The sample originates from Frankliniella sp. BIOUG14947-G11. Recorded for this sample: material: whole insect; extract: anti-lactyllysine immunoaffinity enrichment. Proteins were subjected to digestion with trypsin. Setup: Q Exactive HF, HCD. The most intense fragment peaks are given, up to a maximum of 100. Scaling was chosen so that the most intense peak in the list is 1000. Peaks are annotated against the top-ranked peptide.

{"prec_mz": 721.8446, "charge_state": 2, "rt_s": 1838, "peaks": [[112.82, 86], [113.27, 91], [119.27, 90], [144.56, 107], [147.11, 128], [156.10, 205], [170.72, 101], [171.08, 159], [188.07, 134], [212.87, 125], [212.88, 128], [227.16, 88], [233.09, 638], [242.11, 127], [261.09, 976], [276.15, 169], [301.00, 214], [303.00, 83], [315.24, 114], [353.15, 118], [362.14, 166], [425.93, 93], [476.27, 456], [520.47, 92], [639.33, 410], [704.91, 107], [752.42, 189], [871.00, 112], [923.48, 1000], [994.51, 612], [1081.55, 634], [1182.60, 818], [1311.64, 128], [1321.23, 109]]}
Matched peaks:
y1 +K	147.11
y2 +E	276.15
y3 +K(lac)	476.27
y4 +Y	639.33
y5 +L	752.42
y7 +GN	923.48
y8 +A	994.51
y9 +S	1081.55
y10 +T	1182.60
y11 +E	1311.64
b2 +ME	261.09
b3 +T	362.14
a2	233.09
First choice: METSAGNLYK(lac)EK
Posterior probability: 90%
Elemental formula: C61H99N15O23S | Share of listed intensity explained: 72% | Backbone bonds with an ion: 10 of 11 | Precursor neutral mass: 1441.675 Da | Residues whose order the peaks leave open: G6-N7